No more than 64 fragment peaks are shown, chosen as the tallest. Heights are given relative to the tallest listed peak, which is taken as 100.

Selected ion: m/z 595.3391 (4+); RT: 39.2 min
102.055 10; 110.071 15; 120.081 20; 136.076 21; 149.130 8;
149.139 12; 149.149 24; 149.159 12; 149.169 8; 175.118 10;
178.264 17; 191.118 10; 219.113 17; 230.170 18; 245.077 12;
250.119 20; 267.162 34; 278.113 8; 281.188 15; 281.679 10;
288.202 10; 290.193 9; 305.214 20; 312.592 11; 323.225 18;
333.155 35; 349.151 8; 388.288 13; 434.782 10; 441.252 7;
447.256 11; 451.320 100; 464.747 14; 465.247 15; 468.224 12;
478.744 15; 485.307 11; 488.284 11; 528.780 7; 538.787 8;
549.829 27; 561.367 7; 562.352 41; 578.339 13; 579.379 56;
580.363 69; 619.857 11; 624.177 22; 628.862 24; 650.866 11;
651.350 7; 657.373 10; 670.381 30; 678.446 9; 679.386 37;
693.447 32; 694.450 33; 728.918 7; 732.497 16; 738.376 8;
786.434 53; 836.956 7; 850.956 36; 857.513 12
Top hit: (tmtpro)-MK(tmtpro)TEGTTVDEVQK(tmtpro)
Est. probability: 0.99
Other candidates: none found
Molecular formula: C84[13C]21H179N19[15N]6O33S
Precursor mass error: -3.0 ppm
Intensity explained: 42%
Bonds covered: 11 of 12
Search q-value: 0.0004
Protein match: Complement component C8 alpha chain (C8a, Q8K182)
Protein's organism: Mus musculus
Order not fixed by the main ion series: M1-K2
Ion assignments: imm E (102.055), y2-NH3^2 (281.679), y2^2 (290.193), cleaved tag (305.214), b2^2 (434.782), y1 (451.320), b3^2 (485.307), b4^2 (549.829), y2-H2O (561.367), y2-NH3 (562.352), b5^2 (578.339), y2 (579.379), b6-H2O^2 (619.857), b6^2 (628.862), b7-H2O^2 (670.381), y3 (678.446), b7^2 (679.386), b8^2 (728.918), b9^2 (786.434), b10^2 (850.956)

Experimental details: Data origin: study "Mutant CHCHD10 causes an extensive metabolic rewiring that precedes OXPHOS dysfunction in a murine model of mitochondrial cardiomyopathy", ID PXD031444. The biological material was derived from Mus musculus. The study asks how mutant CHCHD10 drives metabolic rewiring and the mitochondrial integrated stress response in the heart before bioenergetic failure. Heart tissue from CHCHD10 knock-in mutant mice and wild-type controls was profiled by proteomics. Experimental condition: material: heart. The digest was prepared with trypsin. Instrument: Orbitrap Fusion Lumos, HCD.